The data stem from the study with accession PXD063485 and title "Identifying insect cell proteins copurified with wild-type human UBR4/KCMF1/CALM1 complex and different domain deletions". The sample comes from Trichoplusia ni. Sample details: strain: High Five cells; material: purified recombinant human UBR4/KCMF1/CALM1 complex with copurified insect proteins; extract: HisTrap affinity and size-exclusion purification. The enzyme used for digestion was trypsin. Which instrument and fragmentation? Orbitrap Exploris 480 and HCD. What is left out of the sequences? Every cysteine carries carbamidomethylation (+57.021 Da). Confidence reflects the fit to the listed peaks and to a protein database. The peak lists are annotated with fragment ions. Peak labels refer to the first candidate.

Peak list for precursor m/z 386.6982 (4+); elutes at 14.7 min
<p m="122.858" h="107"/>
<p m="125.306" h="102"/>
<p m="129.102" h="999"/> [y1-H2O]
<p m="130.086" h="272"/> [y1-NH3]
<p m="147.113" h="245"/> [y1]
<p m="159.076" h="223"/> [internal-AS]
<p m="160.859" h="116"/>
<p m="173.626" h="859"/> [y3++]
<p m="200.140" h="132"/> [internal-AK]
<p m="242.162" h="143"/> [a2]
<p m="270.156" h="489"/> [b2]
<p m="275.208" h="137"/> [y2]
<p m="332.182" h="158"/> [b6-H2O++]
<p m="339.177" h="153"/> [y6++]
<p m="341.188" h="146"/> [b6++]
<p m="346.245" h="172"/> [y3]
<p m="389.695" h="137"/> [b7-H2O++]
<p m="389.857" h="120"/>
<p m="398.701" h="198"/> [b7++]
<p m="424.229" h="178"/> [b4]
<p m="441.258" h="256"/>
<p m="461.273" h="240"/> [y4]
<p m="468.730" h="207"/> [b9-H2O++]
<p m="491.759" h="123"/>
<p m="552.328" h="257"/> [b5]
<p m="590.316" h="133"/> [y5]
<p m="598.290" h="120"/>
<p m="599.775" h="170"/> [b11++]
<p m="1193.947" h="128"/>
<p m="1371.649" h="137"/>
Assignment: (ac)-ARPGKEDASEDAKK
Certainty: 0.99
Modifications: acetylation on the N-terminus
Molecular formula: C63H106N20O25
Backbone bonds with an ion: 11 of 13
Protein's organism: Trichoplusia ni
Measured neutral mass: 1542.764 Da
Stretches of unproven order: A1-R2, P3-G4